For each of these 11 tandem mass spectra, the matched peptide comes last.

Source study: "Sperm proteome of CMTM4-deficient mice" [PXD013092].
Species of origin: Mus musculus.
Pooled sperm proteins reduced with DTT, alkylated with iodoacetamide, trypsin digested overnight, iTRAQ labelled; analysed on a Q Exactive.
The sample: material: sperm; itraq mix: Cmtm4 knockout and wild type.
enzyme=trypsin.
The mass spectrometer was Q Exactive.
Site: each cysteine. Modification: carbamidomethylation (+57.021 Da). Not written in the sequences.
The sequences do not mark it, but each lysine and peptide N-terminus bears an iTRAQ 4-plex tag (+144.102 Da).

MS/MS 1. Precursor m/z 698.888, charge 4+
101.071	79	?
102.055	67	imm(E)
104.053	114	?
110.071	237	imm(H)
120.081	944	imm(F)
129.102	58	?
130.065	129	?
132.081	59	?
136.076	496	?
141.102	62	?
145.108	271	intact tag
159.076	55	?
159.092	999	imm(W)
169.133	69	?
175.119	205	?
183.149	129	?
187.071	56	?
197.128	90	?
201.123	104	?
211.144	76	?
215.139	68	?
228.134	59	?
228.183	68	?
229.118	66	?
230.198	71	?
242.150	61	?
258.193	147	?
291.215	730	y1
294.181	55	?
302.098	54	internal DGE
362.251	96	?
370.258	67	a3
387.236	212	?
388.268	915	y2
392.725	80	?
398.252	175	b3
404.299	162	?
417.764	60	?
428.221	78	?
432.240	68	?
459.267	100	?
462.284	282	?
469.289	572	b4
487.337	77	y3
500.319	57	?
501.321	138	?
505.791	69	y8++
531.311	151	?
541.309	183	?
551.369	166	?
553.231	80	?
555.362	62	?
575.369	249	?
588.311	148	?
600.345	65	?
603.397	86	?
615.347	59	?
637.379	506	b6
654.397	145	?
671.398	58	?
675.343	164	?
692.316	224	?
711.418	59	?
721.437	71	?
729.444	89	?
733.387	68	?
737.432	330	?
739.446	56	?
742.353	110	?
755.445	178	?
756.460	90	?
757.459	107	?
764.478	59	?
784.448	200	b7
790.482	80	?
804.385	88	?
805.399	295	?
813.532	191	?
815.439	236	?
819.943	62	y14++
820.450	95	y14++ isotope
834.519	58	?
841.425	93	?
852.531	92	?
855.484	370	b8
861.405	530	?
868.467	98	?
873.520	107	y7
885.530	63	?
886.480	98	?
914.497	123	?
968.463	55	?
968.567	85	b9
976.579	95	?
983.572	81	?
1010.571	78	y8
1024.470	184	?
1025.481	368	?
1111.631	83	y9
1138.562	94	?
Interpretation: GPVAPAFALWDGELLTHSGLEVPK
Chance of being right: 99%
Formula: C125[13C]6H202N30[15N]2O35 | Monoisotopic mass: 2791.5152 Da | Explained intensity: 41% | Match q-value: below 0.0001

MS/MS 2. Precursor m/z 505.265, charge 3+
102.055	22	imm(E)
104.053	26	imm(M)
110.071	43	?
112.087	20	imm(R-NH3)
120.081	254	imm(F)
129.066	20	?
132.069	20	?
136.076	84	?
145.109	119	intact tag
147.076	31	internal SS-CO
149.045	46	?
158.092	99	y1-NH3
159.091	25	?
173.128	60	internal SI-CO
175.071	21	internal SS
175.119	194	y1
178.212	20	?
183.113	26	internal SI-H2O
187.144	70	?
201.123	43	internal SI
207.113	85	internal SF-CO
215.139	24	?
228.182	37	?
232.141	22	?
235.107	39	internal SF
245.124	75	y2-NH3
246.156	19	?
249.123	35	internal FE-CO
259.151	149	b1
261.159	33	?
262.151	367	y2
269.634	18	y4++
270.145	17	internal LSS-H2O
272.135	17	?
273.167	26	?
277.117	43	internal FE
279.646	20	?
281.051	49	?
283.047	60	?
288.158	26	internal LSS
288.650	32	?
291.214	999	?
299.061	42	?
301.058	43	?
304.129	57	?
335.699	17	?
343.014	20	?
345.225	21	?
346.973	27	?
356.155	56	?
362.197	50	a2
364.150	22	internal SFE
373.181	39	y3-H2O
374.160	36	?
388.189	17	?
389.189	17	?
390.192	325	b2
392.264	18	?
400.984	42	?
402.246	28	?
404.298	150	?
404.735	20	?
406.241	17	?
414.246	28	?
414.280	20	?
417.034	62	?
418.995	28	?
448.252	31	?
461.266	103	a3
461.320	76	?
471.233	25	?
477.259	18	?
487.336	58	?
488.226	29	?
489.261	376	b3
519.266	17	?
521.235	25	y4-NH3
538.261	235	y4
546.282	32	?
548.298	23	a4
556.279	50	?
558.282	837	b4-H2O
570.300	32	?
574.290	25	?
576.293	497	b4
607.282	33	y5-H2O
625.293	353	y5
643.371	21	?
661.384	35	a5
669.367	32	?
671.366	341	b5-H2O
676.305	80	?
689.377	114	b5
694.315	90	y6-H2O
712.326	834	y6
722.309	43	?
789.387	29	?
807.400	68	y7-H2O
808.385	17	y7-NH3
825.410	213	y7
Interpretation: NMVSILSSFESR
Chance of being right: 99%
Formula: C62[13C]3H108N17[15N]O21S | Monoisotopic mass: 1512.7728 Da | Explained intensity: 68% | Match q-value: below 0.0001

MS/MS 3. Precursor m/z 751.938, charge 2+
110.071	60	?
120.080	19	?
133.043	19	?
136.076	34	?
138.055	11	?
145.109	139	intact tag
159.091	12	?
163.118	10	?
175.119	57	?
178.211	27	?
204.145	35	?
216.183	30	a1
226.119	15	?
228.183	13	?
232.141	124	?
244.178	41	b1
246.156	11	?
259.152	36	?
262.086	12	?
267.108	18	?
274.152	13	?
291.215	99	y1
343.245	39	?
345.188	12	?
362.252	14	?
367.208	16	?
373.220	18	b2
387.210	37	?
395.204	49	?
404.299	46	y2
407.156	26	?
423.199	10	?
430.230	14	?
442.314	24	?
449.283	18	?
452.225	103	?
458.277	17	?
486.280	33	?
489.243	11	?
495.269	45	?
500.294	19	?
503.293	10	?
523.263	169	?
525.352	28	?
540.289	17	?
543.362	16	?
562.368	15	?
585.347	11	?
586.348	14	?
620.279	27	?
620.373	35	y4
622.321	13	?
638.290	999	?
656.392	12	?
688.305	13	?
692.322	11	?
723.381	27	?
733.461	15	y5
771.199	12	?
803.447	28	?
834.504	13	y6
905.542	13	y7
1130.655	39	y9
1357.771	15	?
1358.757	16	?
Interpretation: VEPQATISEIK
Chance of being right: 90%
Formula: C61[13C]6H115N15[15N]2O21 | Monoisotopic mass: 1501.8595 Da | Explained intensity: 17% | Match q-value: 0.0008

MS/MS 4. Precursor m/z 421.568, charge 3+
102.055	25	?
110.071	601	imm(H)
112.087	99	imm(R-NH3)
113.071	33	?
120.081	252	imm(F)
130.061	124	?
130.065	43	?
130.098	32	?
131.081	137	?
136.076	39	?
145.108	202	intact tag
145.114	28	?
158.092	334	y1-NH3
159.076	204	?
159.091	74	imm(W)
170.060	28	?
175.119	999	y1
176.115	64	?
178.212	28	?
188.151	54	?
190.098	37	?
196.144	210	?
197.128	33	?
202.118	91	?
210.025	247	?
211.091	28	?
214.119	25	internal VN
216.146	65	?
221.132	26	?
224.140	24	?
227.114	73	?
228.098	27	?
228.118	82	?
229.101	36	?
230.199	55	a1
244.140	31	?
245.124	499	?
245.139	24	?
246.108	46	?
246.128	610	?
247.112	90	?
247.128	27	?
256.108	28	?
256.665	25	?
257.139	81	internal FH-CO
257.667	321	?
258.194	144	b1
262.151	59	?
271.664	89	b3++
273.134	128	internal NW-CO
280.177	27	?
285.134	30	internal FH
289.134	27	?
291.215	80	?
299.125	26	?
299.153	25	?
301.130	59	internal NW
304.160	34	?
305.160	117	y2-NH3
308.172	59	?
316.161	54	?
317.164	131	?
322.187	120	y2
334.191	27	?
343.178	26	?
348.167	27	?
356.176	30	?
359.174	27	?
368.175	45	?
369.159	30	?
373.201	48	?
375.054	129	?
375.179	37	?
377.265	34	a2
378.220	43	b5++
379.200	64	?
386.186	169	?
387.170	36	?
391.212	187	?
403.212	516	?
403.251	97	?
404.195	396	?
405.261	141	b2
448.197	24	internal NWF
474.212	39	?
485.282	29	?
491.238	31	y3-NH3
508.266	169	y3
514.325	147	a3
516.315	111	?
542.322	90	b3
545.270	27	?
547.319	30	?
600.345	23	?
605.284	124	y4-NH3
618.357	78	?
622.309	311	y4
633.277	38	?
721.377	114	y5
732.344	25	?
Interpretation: IFHVNWFR
Chance of being right: 99%
Formula: C60[13C]3H87N16[15N]O11 | Monoisotopic mass: 1261.6842 Da | Explained intensity: 42% | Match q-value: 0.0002

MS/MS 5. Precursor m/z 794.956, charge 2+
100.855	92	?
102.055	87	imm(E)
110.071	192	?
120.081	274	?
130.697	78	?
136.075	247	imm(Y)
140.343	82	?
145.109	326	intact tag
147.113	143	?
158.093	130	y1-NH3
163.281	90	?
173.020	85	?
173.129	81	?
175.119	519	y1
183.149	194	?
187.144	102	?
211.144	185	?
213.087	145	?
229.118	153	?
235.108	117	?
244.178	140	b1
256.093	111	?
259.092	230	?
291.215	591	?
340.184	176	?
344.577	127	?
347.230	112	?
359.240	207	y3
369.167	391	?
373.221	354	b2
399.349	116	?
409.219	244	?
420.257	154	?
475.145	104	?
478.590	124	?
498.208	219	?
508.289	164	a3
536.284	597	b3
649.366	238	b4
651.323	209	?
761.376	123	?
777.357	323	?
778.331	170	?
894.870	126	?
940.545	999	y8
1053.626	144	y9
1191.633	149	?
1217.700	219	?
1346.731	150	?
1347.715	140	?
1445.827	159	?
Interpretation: VEYIPLLEEALR
Chance of being right: 99%
Formula: C71[13C]3H121N16[15N]O21 | Monoisotopic mass: 1587.8994 Da | Explained intensity: 39% | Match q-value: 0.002

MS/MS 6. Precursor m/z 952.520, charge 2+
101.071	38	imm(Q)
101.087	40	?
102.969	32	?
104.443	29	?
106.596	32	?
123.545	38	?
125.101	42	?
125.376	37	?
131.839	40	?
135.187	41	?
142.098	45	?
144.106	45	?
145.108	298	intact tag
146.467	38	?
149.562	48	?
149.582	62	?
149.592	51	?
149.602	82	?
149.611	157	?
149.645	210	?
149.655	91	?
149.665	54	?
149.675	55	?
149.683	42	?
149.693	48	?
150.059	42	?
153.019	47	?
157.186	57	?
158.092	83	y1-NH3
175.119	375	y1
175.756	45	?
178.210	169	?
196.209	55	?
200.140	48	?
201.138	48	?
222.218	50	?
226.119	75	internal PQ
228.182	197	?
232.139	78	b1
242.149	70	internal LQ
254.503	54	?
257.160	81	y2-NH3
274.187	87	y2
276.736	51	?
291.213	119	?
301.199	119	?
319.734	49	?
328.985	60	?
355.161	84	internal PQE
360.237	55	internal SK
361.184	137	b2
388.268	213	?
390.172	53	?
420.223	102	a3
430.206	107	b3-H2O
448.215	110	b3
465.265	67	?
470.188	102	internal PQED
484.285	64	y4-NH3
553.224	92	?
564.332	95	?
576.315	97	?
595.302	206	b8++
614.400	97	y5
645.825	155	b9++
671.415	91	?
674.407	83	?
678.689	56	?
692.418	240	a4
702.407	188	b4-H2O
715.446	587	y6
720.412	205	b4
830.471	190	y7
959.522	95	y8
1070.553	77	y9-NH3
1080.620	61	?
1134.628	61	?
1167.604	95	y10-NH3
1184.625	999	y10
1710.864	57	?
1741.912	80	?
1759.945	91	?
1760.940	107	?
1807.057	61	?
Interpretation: SESKPQEDTLQVVR
Chance of being right: 99%
Formula: C75[13C]6H138N22[15N]2O28 | Monoisotopic mass: 1903.0254 Da | Explained intensity: 56% | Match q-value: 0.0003

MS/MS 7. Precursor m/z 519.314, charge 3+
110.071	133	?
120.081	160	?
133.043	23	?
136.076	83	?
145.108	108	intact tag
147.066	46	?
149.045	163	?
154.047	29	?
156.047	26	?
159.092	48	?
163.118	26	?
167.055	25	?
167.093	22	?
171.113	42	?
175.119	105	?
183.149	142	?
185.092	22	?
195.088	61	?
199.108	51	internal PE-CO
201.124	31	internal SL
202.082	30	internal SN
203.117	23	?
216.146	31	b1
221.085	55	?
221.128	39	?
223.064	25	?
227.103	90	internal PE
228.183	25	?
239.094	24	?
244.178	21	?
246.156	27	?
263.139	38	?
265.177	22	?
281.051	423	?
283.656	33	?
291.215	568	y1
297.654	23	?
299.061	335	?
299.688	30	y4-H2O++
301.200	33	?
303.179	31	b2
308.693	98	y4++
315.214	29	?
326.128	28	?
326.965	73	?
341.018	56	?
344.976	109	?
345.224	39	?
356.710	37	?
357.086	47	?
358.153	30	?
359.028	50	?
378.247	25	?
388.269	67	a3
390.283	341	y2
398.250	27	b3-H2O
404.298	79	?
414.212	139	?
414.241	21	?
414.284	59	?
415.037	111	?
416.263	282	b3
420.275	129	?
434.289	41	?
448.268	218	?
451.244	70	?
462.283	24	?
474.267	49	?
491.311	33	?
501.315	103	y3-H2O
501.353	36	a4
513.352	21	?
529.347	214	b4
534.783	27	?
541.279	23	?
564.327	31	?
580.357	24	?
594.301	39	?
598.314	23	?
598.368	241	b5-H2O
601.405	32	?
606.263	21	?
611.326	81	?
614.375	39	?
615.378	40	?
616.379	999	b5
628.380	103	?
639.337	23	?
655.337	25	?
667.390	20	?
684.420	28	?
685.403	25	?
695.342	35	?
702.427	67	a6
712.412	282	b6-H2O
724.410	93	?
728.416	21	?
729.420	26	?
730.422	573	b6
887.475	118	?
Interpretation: ASLLSNPIPEVK
Chance of being right: 99%
Formula: C65[13C]6H122N16[15N]2O20 | Monoisotopic mass: 1554.9225 Da | Explained intensity: 48% | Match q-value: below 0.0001

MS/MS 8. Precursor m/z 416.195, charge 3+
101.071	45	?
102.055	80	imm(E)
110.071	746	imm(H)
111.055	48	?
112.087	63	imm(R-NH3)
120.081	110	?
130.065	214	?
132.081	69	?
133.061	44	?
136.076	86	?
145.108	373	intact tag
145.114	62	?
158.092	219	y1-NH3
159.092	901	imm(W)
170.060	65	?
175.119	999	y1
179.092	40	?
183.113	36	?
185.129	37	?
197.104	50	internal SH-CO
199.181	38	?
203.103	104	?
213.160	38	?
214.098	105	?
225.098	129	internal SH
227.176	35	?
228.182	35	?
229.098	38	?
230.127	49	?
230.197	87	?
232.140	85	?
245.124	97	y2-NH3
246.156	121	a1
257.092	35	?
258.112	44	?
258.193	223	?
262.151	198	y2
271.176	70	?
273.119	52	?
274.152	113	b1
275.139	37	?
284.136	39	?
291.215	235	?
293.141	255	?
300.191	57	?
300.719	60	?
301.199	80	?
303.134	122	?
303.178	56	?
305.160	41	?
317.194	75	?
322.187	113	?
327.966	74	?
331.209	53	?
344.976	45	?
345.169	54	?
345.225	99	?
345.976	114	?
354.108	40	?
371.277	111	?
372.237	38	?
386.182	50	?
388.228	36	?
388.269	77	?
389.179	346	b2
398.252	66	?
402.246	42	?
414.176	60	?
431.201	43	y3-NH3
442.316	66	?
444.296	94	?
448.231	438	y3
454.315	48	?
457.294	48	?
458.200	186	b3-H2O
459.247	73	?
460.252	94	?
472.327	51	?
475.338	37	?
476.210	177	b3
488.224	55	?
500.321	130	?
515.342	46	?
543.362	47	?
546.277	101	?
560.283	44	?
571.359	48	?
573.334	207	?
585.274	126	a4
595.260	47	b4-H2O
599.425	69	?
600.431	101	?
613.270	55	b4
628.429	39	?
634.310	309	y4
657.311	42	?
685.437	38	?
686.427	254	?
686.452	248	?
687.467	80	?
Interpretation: EDSHWWSR
Chance of being right: 99%
Formula: C53[13C]3H75N16[15N]O16 | Monoisotopic mass: 1245.5649 Da | Explained intensity: 49% | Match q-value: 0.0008

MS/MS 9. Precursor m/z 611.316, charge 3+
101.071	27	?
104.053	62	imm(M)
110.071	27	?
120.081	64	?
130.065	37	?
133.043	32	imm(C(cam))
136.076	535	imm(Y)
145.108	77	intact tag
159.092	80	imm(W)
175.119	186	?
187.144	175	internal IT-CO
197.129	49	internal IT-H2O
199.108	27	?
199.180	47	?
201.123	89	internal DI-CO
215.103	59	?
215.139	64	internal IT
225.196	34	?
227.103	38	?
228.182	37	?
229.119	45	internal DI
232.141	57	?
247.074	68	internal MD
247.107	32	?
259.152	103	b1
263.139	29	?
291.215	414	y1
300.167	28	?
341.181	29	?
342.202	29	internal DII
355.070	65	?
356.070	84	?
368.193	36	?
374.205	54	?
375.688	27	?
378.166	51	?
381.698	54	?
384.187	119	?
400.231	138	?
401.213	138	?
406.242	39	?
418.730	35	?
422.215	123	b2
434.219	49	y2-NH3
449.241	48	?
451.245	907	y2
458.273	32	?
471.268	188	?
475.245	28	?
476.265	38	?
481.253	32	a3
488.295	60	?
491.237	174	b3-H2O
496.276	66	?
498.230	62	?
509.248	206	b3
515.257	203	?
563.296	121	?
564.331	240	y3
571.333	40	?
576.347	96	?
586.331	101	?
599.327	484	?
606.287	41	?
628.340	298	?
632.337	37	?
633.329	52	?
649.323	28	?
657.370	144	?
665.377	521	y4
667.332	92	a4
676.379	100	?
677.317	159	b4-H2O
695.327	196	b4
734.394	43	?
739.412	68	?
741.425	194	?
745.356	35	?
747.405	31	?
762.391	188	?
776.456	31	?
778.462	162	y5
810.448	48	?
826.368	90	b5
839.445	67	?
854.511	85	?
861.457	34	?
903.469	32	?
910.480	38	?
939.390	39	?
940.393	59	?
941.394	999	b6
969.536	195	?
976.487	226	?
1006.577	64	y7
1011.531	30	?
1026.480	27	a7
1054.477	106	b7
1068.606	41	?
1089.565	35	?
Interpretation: NYSWMDIITICK
Chance of being right: 99%
Formula: C77[13C]6H130N18[15N]2O22S2 | Monoisotopic mass: 1830.9252 Da | Explained intensity: 53% | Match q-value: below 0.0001

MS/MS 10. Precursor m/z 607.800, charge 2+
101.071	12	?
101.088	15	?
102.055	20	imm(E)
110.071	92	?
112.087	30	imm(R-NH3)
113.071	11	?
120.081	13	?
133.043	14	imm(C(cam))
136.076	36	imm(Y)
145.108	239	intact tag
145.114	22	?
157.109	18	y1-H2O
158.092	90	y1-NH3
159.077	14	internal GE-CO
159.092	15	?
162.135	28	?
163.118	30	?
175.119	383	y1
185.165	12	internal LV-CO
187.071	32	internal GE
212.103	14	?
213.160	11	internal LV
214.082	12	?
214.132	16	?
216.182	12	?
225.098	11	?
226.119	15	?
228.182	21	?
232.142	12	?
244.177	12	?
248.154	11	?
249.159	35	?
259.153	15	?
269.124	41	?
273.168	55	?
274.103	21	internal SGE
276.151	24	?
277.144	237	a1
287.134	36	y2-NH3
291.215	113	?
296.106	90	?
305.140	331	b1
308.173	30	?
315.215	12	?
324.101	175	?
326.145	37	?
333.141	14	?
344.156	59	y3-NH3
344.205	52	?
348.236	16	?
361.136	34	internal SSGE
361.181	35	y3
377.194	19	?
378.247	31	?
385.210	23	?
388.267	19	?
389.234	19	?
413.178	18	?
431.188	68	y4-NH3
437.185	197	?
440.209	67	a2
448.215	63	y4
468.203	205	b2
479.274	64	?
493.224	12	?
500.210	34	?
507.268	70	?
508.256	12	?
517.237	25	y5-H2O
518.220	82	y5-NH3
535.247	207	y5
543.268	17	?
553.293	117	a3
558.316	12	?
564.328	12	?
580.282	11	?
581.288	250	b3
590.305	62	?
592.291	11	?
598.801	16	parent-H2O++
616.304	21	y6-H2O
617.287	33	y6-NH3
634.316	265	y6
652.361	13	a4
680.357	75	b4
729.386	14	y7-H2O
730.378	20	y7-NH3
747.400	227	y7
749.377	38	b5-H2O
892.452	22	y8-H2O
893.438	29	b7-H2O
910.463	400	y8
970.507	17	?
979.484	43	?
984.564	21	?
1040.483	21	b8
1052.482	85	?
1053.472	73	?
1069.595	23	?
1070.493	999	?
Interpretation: CYLVSSGER
Chance of being right: 99%
Formula: C48[13C]3H83N14[15N]O17S | Monoisotopic mass: 1213.5883 Da | Explained intensity: 57% | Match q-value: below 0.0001

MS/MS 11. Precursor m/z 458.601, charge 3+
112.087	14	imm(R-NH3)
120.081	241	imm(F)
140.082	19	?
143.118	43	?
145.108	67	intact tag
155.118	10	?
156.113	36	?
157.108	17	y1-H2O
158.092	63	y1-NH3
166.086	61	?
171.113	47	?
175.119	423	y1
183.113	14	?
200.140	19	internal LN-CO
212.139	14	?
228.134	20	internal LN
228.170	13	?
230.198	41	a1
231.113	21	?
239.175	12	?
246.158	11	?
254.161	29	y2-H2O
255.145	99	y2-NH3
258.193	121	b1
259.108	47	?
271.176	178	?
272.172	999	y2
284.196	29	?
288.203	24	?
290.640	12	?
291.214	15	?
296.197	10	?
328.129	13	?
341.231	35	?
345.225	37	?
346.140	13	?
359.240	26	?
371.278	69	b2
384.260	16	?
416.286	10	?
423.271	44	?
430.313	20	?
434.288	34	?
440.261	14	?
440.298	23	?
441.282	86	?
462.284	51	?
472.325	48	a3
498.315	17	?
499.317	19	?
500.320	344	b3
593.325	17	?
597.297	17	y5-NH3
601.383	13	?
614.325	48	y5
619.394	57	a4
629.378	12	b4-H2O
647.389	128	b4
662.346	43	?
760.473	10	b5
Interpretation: LLEFLNLDPR
Chance of being right: 99%
Formula: C61[13C]3H104N15[15N]O17 | Monoisotopic mass: 1372.7836 Da | Explained intensity: 72% | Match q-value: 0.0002